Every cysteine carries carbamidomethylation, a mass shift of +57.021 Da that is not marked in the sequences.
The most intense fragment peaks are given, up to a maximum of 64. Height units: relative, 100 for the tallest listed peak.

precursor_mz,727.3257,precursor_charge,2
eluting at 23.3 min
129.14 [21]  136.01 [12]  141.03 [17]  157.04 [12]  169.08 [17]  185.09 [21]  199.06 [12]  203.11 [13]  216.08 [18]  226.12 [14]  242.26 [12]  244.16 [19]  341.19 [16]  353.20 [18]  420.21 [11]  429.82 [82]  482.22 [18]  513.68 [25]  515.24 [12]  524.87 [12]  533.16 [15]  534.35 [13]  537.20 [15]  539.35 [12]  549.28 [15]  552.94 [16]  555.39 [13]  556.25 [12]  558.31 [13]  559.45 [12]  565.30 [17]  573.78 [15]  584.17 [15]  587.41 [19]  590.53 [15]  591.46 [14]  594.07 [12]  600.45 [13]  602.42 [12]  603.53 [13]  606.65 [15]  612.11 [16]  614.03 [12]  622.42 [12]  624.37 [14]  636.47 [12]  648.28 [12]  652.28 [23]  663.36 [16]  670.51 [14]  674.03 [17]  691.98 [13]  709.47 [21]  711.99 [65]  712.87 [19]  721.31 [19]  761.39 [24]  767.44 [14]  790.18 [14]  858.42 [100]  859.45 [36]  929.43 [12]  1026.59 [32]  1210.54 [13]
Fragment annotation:
129.14 y1-H2O
216.08 a2
226.12 b2-H2O
244.16 b2
341.19 b3
429.82 y8 2+
549.28 y5
670.51 y13 2+
761.39 y7
858.42 y8
859.45 y8 isotope
929.43 y9
1026.59 y10
1210.54 y12
Proposed sequence: NEPSPAPPDSDAEK
How sure: 0.99
Modifications: none
Elemental formula: C60H92N16O26
Calculated mass: 1452.6369 Da
Precursor error: -0.0 ppm
Intensity explained: 35%
Taxon: Mus musculus
Precursor neutral mass: 1452.637 Da

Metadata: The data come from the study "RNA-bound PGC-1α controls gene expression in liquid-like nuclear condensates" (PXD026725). Species of origin: Mus musculus. The study asks how the C-terminal domain of the transcriptional coactivator PGC-1α binds RNA and assembles protein complexes in muscle cells. Recombinant His-tagged PGC-1α CTD was used to pull down interacting proteins from C2C12 myotube nuclear extracts, with or without RNase treatment, against no-bait controls; TMT proteomics was also performed. The protein sample was treated with trypsin for digestion. Low-resolution MS/MS; allow 0.5 m/z on fragment masses.